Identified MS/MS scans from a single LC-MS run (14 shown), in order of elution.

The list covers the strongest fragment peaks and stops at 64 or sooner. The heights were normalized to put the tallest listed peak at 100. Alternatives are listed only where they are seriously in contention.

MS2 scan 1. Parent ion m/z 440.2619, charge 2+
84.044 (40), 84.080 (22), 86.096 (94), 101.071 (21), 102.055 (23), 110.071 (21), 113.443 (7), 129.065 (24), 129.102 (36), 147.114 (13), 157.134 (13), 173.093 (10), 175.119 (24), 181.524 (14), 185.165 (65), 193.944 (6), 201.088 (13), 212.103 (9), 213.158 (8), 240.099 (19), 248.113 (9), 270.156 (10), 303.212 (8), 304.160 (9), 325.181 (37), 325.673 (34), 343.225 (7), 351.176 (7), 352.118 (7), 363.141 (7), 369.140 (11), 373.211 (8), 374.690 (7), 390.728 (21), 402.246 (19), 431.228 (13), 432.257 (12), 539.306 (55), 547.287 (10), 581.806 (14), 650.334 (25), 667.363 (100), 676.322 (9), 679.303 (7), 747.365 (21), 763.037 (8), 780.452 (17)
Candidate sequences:
* VIQHNIR (confidence 0.99)
Mass error: +0.7 ppm
Share of listed intensity explained: 57%
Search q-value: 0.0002
What each peak is:
m/z 84.044: immonium Q-NH3
m/z 86.096: immonium L/I
m/z 101.071: immonium Q
m/z 110.071: immonium H
m/z 175.119: y1
m/z 185.165: a2
m/z 213.158: b2
m/z 270.156: y4^2
m/z 325.673: y5-NH3^2
m/z 390.728: y6^2
m/z 402.246: y3
m/z 539.306: y4
m/z 650.334: y5-NH3
m/z 667.363: y5
m/z 780.452: y6

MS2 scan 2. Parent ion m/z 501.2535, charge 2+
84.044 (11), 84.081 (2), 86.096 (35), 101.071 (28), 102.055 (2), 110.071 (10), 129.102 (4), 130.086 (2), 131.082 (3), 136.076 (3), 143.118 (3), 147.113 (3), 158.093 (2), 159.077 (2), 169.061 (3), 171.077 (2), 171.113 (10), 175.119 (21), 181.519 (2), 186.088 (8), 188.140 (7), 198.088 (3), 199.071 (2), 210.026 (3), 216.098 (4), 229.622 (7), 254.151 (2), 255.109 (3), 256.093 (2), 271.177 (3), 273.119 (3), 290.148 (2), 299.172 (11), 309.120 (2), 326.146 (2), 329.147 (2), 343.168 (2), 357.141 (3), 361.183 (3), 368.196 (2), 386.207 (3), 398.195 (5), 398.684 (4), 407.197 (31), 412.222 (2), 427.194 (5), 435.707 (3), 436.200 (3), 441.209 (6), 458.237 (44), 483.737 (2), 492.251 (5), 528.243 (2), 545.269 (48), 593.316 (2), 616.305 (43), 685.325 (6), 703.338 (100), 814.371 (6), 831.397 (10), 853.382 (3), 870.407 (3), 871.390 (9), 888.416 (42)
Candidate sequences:
* LGQSASPADR (confidence 0.99)
Mass error: -1.3 ppm
Share of listed intensity explained: 84%
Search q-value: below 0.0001
What each peak is:
m/z 84.044: immonium Q-NH3
m/z 86.096: immonium L/I
m/z 101.071: immonium Q
m/z 131.082: int SA-CO
m/z 143.118: a2
m/z 158.093: y1-NH3
m/z 159.077: int SA
m/z 171.113: b2
m/z 175.119: y1
m/z 186.088: int GQ
m/z 198.088: int QS-H2O
m/z 216.098: int QS
m/z 271.177: a3
m/z 273.119: y2-NH3
m/z 290.148: y2
m/z 299.172: b3
m/z 361.183: y3
m/z 368.196: b4-H2O
m/z 386.207: b4
m/z 407.197: y8-H2O^2
m/z 435.707: y9-H2O^2
m/z 436.200: y9-NH3^2
m/z 441.209: y4-NH3
m/z 458.237: y4
m/z 492.251: p-H2O^2
m/z 528.243: y5-NH3
m/z 545.269: y5
m/z 616.305: y6
m/z 685.325: y7-H2O
m/z 703.338: y7
m/z 814.371: y8-NH3
m/z 831.397: y8
m/z 870.407: y9-H2O
m/z 871.390: y9-NH3
m/z 888.416: y9

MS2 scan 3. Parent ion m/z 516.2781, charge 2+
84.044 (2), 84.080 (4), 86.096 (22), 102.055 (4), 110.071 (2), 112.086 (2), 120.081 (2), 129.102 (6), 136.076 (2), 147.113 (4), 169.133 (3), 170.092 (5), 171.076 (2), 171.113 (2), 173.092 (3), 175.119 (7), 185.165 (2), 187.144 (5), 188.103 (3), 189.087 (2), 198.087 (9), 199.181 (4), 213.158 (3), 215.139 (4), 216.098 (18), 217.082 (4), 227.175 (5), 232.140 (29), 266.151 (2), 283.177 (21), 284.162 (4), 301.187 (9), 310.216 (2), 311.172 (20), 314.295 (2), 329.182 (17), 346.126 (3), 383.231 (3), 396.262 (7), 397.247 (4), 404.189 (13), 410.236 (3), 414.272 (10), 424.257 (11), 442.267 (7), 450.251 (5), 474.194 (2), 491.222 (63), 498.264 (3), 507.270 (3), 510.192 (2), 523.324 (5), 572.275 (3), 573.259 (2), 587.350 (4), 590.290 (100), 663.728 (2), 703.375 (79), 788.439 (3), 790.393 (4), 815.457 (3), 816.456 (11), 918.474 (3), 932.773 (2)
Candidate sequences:
* GGTLLVSGDGR (confidence 0.99)
Mass error: +0.9 ppm
Share of listed intensity explained: 79%
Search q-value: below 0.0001
What each peak is:
m/z 86.096: immonium L/I
m/z 112.086: immonium R-NH3
m/z 175.119: y1
m/z 185.165: int LV-CO
m/z 187.144: int TL-CO
m/z 188.103: a3
m/z 198.087: b3-H2O
m/z 199.181: int LL-CO
m/z 213.158: int LV
m/z 215.139: int TL
m/z 216.098: b3
m/z 227.175: int LL
m/z 232.140: y2
m/z 301.187: a4
m/z 311.172: b4-H2O
m/z 329.182: b4
m/z 404.189: y4
m/z 414.272: a5
m/z 424.257: b5-H2O
m/z 442.267: b5
m/z 450.251: y9-H2O^2
m/z 474.194: y5-NH3
m/z 491.222: y5
m/z 507.270: p-H2O^2
m/z 523.324: b6-H2O
m/z 572.275: y6-H2O
m/z 573.259: y6-NH3
m/z 590.290: y6
m/z 703.375: y7
m/z 816.456: y8

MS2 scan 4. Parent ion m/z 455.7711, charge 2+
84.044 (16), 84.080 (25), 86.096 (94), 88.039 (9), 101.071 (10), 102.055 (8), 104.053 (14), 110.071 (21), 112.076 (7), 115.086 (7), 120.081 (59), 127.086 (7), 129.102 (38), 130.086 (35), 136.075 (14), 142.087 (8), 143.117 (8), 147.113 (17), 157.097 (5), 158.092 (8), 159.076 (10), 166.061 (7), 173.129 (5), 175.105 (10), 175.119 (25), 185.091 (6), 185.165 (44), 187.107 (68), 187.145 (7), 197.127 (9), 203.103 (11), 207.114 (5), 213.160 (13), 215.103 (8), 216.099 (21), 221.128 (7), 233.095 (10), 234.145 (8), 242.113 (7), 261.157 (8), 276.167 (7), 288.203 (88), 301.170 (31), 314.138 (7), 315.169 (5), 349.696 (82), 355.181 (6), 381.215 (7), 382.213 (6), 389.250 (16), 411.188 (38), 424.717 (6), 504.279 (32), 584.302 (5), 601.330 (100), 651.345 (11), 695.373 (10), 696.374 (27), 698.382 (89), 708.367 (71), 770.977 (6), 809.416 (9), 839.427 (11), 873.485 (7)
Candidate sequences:
* VLPPTDIR (confidence 0.99)
Mass error: -0.8 ppm
Share of listed intensity explained: 48%
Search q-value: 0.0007
What each peak is:
m/z 86.096: immonium L/I
m/z 88.039: immonium D
m/z 158.092: y1-NH3
m/z 175.119: y1
m/z 185.165: a2
m/z 213.160: b2
m/z 288.203: y2
m/z 301.170: y5^2
m/z 349.696: y6^2
m/z 411.188: int PPTD
m/z 504.279: y4
m/z 584.302: y5-NH3
m/z 601.330: y5
m/z 698.382: y6

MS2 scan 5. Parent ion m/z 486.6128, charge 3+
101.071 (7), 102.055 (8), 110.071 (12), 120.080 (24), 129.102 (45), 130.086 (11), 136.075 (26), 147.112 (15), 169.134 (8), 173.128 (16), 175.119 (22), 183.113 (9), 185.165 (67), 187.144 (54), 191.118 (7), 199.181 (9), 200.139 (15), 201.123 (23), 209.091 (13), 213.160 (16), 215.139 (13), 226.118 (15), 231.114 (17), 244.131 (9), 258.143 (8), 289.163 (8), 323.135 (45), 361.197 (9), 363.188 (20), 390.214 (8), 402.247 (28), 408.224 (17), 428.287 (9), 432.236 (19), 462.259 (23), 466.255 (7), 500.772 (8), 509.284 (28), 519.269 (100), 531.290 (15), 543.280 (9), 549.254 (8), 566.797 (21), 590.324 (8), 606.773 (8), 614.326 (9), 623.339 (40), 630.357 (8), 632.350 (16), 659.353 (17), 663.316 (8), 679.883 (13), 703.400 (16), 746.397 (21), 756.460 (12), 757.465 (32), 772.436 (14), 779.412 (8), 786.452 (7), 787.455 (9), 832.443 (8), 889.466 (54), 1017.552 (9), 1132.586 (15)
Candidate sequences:
* VILDKGELQVSEK (confidence 0.99)
Mass error: +2.0 ppm
Share of listed intensity explained: 36%
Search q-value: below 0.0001
What each peak is:
m/z 101.071: immonium Q
m/z 102.055: immonium E
m/z 129.102: y1-H2O
m/z 130.086: y1-NH3
m/z 147.112: y1
m/z 185.165: a2
m/z 213.160: b2
m/z 258.143: y2-H2O
m/z 363.188: y3
m/z 462.259: y4
m/z 500.772: y9-NH3^2
m/z 509.284: y9^2
m/z 566.797: y10^2
m/z 623.339: y11^2
m/z 679.883: y12^2
m/z 703.400: y6
m/z 832.443: y7
m/z 889.466: y8
m/z 1017.552: y9
m/z 1132.586: y10

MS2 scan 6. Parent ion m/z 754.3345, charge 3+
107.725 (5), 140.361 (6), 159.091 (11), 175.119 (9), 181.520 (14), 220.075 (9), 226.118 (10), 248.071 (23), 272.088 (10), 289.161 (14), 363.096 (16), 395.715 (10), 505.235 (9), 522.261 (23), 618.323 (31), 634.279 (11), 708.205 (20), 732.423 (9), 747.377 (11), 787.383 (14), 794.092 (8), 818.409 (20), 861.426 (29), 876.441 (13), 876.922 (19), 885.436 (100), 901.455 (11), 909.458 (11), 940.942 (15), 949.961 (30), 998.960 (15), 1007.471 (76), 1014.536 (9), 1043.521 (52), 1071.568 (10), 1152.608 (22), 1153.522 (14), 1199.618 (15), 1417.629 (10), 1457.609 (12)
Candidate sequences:
* SC[Carbamidomethyl]DEPVRPETNDGWTVENR (confidence 0.99)
Mass error: +0.1 ppm
Share of listed intensity explained: 61%
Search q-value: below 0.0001
What each peak is:
m/z 159.091: immonium W
m/z 175.119: y1
m/z 220.075: a2
m/z 248.071: b2
m/z 289.161: y2
m/z 363.096: b3
m/z 618.323: y5
m/z 634.279: b11-H2O^2
m/z 787.383: y13^2
m/z 861.426: y7
m/z 876.441: y15-H2O^2
m/z 876.922: y15-NH3^2
m/z 885.436: y15^2
m/z 940.942: y16-H2O^2
m/z 949.961: y16^2
m/z 998.960: y17-NH3^2
m/z 1007.471: y17^2
m/z 1417.629: y12
m/z 1457.609: b13

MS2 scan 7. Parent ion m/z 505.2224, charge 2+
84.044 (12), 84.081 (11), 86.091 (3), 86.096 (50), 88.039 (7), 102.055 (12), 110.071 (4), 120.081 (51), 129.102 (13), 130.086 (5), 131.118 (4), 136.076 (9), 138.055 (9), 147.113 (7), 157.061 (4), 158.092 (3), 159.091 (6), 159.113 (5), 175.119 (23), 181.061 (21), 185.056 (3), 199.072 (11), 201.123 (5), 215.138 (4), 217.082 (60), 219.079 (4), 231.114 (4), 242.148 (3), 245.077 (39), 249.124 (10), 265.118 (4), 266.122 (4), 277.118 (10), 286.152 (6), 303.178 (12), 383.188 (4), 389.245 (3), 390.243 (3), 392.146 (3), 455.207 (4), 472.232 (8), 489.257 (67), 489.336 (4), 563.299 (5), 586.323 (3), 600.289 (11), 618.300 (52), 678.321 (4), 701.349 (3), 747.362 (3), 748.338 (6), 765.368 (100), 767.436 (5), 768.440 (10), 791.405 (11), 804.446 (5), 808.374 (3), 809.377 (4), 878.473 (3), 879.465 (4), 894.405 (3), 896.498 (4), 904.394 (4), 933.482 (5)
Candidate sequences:
* DEFEWQR (confidence 0.99)
Mass error: +0.1 ppm
Share of listed intensity explained: 65%
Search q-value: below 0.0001
What each peak is:
m/z 84.044: immonium E-H2O
m/z 88.039: a1
m/z 102.055: immonium E
m/z 120.081: immonium F
m/z 158.092: y1-NH3
m/z 159.091: immonium W
m/z 175.119: y1
m/z 217.082: a2
m/z 245.077: b2
m/z 249.124: int EF-CO
m/z 277.118: int EF
m/z 286.152: y2-NH3
m/z 303.178: y2
m/z 383.188: y5^2
m/z 392.146: b3
m/z 472.232: y3-NH3
m/z 489.257: y3
m/z 600.289: y4-H2O
m/z 618.300: y4
m/z 747.362: y5-H2O
m/z 748.338: y5-NH3
m/z 765.368: y5
m/z 894.405: y6

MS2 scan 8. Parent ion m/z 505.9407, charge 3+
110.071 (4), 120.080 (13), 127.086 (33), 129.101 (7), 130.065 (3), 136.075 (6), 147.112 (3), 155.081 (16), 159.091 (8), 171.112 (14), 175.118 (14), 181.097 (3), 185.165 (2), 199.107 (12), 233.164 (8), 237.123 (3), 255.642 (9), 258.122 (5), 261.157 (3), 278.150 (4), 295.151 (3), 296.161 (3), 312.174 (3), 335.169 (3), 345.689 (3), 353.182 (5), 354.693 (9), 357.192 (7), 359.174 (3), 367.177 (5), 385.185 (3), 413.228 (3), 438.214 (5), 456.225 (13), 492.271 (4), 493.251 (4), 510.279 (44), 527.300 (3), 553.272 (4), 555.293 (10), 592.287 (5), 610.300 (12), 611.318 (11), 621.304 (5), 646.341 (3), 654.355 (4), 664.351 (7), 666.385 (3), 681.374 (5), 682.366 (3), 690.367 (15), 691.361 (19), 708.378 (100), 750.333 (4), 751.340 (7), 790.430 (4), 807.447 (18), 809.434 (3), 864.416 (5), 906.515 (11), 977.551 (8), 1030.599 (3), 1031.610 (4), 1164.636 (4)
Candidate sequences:
* GPPTWAVVPTPTHR (confidence 0.99)
Mass error: +0.6 ppm
Share of listed intensity explained: 78%
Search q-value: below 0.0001
What each peak is:
m/z 110.071: immonium H
m/z 127.086: a2
m/z 155.081: b2
m/z 159.091: immonium W
m/z 171.112: int AV
m/z 175.118: y1
m/z 181.097: int PT-H2O
m/z 199.107: int PT
m/z 255.642: y4^2
m/z 258.122: int WA
m/z 278.150: int PPT-H2O
m/z 295.151: y2-NH3
m/z 296.161: int PPT
m/z 312.174: y2
m/z 335.169: b4-H2O
m/z 345.689: y6-H2O^2
m/z 353.182: b4
m/z 354.693: y6^2
m/z 357.192: int WAV
m/z 359.174: int TWA
m/z 367.177: int PTW-H2O
m/z 385.185: int PTW
m/z 413.228: y3
m/z 456.225: int PTWA
m/z 492.271: y4-H2O
m/z 493.251: y4-NH3
m/z 510.279: y4
m/z 555.293: int PTWAV
m/z 592.287: b6-H2O
m/z 610.300: b6
m/z 681.374: y12^2
m/z 690.367: y6-H2O
m/z 691.361: b7-H2O
m/z 708.378: y6
m/z 790.430: b8-H2O
m/z 807.447: y7
m/z 906.515: y8
m/z 977.551: y9

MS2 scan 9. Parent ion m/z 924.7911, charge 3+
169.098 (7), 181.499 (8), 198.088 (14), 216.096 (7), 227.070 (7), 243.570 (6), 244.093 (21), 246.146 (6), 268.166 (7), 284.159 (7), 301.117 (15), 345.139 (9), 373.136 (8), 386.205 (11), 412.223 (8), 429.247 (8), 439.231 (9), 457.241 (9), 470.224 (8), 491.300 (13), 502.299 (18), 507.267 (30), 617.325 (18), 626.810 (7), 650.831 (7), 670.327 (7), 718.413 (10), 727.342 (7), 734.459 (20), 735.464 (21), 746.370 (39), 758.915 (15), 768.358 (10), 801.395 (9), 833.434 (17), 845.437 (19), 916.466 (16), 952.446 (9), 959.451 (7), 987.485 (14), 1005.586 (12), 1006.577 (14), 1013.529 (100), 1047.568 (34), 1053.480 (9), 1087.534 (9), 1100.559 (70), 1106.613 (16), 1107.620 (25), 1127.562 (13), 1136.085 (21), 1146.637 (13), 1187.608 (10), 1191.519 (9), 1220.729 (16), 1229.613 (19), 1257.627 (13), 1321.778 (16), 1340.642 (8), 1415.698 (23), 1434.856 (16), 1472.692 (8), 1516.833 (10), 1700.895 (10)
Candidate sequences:
* ASGAGLASEKDLSLDQESPAVEDGAQVK (confidence 0.99)
Mass error: +1.9 ppm
Share of listed intensity explained: 51%
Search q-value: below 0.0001
What each peak is:
m/z 169.098: int PA
m/z 198.088: b3-H2O
m/z 216.096: b3
m/z 244.093: int DQ
m/z 268.166: int PAV
m/z 345.139: int QES
m/z 373.136: int DQE
m/z 429.247: a6
m/z 439.231: b6-H2O
m/z 457.241: b6
m/z 502.299: y5
m/z 507.267: y10^2
m/z 617.325: y6
m/z 650.831: b14^2
m/z 670.327: y13-H2O^2
m/z 746.370: y7
m/z 845.437: y8
m/z 916.466: y9
m/z 987.485: b11
m/z 1013.529: y10
m/z 1100.559: b12
m/z 1187.608: b13
m/z 1229.613: y12
m/z 1340.642: y13-NH3
m/z 1415.698: b15
m/z 1472.692: y14

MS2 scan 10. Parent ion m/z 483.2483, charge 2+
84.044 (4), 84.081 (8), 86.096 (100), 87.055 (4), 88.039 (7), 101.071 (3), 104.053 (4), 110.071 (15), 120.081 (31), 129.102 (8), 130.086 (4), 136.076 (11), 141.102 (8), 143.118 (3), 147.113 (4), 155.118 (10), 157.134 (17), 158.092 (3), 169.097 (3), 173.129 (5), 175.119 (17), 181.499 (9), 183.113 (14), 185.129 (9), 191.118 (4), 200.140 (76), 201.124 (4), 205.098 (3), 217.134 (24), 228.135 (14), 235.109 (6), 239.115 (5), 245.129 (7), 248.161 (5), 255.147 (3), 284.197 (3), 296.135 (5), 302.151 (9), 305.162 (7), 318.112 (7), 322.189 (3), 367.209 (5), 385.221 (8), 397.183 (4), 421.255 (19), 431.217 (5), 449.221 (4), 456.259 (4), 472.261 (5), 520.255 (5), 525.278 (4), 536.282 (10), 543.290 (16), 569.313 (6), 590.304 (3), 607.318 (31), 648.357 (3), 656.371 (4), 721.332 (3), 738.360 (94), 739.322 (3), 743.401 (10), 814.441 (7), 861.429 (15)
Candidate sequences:
* NIMADVFR (confidence 0.99)
Mass error: +2.1 ppm
Share of listed intensity explained: 57%
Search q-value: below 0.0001
What each peak is:
m/z 86.096: immonium L/I
m/z 87.055: a1
m/z 88.039: immonium D
m/z 104.053: immonium M
m/z 120.081: immonium F
m/z 158.092: y1-NH3
m/z 175.119: y1
m/z 200.140: a2
m/z 228.135: b2
m/z 305.162: y2-NH3
m/z 318.112: int MAD
m/z 322.189: y2
m/z 421.255: y3
m/z 536.282: y4
m/z 607.318: y5
m/z 721.332: y6-NH3
m/z 738.360: y6
Probable second peptide in the scan: LAPFGFASLSAHTK/3 at m/z 482.93, with y1 147.113, b2 185.129, y2 248.161, y3 385.221, y4 456.259, y5 543.290, y6 656.371, y7 743.401, y8 814.441

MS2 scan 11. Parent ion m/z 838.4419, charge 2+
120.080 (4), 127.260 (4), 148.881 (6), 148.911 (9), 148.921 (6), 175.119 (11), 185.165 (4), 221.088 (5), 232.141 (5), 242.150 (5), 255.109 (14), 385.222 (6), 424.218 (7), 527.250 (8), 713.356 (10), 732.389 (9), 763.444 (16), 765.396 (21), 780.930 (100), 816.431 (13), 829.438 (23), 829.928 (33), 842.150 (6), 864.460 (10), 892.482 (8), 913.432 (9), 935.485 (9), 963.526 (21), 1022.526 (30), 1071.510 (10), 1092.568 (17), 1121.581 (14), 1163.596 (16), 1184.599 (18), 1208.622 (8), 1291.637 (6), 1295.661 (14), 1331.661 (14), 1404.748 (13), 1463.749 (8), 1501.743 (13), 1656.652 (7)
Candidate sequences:
* DRLQAEAEGTIFLGR (confidence 0.99)
Mass error: +0.2 ppm
Share of listed intensity explained: 65%
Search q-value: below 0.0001
What each peak is:
m/z 120.080: immonium F
m/z 175.119: y1
m/z 232.141: y2
m/z 242.150: int LQ
m/z 255.109: b2-NH3
m/z 385.222: b3
m/z 527.250: b10-H2O^2
m/z 713.356: b6
m/z 763.444: y7
m/z 780.930: y14^2
m/z 829.438: p-H2O^2
m/z 829.928: p-NH3^2
m/z 892.482: y8
m/z 913.432: b8
m/z 963.526: y9
m/z 1071.510: b10
m/z 1092.568: y10
m/z 1163.596: y11
m/z 1184.599: b11
m/z 1331.661: b12
m/z 1404.748: y13
m/z 1501.743: b14
Probable second peptide in the scan: VLPASSVSAVSSTAPFR/2 at m/z 838.46, with y8 864.460, y10 1022.526, y12 1208.622, y13 1295.661, y15 1463.749

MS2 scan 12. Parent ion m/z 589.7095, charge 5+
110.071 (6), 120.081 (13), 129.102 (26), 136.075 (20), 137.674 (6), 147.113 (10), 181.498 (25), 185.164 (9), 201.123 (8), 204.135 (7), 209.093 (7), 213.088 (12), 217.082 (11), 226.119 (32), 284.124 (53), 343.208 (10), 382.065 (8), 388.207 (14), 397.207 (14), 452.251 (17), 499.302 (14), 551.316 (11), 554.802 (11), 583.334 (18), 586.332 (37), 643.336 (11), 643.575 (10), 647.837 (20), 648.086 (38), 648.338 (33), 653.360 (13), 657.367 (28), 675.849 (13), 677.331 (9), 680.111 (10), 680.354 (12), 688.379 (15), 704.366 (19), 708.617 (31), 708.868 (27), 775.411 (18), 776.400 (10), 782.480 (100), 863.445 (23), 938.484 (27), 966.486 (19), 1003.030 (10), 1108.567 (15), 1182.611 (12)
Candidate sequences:
* IDKPQAASEEELRQQLGLYSHVTFGK (confidence 0.90)
Mass error: +0.7 ppm
Share of listed intensity explained: 30%
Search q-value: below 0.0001
What each peak is:
m/z 110.071: immonium H
m/z 120.081: immonium F
m/z 129.102: y1-H2O
m/z 136.075: immonium Y
m/z 147.113: y1
m/z 201.123: a2
m/z 204.135: y2
m/z 388.207: y7^2
m/z 397.207: b8-H2O^2
m/z 452.251: y4
m/z 551.316: y5
m/z 554.802: y10^2
m/z 653.360: b6
m/z 688.379: y6
m/z 775.411: y7
m/z 863.445: y23^3
m/z 938.484: y8
m/z 1003.030: y17^2
m/z 1108.567: y10

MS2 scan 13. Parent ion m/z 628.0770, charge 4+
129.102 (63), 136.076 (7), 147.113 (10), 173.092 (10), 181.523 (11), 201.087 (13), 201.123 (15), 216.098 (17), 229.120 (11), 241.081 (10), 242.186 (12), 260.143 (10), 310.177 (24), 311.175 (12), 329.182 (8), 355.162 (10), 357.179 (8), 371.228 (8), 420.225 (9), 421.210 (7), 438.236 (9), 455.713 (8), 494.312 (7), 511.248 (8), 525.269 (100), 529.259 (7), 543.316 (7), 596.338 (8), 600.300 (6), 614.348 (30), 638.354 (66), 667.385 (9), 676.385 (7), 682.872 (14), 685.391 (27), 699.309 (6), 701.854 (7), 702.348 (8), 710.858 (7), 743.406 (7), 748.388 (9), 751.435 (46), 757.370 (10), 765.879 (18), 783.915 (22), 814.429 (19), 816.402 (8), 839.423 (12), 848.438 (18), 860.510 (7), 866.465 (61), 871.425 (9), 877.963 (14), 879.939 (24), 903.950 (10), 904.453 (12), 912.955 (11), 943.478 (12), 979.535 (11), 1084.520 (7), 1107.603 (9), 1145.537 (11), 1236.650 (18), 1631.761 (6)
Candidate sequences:
* LKEATAAEEAMKEQIDLISQYK (confidence 0.99)
Mass error: +0.3 ppm
Share of listed intensity explained: 86%
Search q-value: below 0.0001
What each peak is:
m/z 129.102: y1-H2O
m/z 136.076: immonium Y
m/z 147.113: y1
m/z 173.092: int AT
m/z 201.087: int EA
m/z 201.123: int IS
m/z 216.098: int SQ
m/z 229.120: int ID
m/z 242.186: b2
m/z 260.143: int MK
m/z 310.177: y2
m/z 311.175: int KEA-H2O
m/z 329.182: int KEA
m/z 357.179: int QID
m/z 371.228: b3
m/z 420.225: y3-H2O
m/z 421.210: y3-NH3
m/z 438.236: y3
m/z 525.269: y4
m/z 543.316: b5
m/z 596.338: b6-H2O
m/z 614.348: b6
m/z 638.354: y5
m/z 667.385: b7-H2O
m/z 682.872: y11^2
m/z 685.391: b7
m/z 701.854: b13^2
m/z 748.388: y12^2
m/z 751.435: y6
m/z 757.370: b14-NH3^2
m/z 765.879: b14^2
m/z 783.915: y13^2
m/z 814.429: b8
m/z 839.423: y14-H2O^2
m/z 848.438: y14^2
m/z 866.465: y7
m/z 871.425: b16-NH3^2
m/z 879.939: b16^2
m/z 903.950: y15-H2O^2
m/z 904.453: y15-NH3^2
m/z 912.955: y15^2
m/z 943.478: b9
m/z 979.535: y8
m/z 1107.603: y9
m/z 1145.537: b11
m/z 1236.650: y10

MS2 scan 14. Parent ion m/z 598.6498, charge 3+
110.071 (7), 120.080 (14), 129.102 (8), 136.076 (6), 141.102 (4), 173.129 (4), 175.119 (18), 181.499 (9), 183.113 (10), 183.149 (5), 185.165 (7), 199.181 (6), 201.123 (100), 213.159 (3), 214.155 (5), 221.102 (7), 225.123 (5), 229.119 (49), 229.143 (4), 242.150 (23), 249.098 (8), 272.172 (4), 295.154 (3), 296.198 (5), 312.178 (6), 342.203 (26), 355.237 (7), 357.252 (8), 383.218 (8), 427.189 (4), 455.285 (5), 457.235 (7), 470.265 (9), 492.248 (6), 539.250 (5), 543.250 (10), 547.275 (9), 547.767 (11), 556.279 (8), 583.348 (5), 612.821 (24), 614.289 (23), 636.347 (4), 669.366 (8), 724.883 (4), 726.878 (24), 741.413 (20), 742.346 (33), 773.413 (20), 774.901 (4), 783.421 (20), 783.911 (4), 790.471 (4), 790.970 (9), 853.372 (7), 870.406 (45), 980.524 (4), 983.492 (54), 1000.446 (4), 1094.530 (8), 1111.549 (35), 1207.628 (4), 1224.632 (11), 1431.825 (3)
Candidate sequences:
* DLIDILQLQQAC[Carbamidomethyl]AHR (confidence 0.99)
Mass error: +1.2 ppm
Share of listed intensity explained: 73%
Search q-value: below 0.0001
What each peak is:
m/z 110.071: immonium H
m/z 175.119: y1
m/z 201.123: a2
m/z 214.155: int LQ-CO
m/z 229.119: b2
m/z 242.150: int LQ
m/z 295.154: y2-NH3
m/z 312.178: y2
m/z 342.203: b3
m/z 355.237: int ILQ
m/z 383.218: y3
m/z 427.189: y7-NH3^2
m/z 457.235: b4
m/z 470.265: int DILQ
m/z 492.248: y8^2
m/z 543.250: y4
m/z 547.767: y9-NH3^2
m/z 556.279: y9^2
m/z 612.821: y10^2
m/z 614.289: y5
m/z 669.366: y11^2
m/z 726.878: y12^2
m/z 742.346: y6
m/z 774.901: y13-NH3^2
m/z 783.421: y13^2
m/z 853.372: y7-NH3
m/z 870.406: y7
m/z 983.492: y8
m/z 1094.530: y9-NH3
m/z 1111.549: y9
m/z 1224.632: y10

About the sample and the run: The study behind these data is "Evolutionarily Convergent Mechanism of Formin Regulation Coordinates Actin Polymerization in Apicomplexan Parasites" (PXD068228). Taxon: Toxoplasma gondii ME49. Experimental condition: strain: ME49; extract: in-gel tryptic digest. Proteolysis: trypsin. Instrument for these spectra: Orbitrap Eclipse.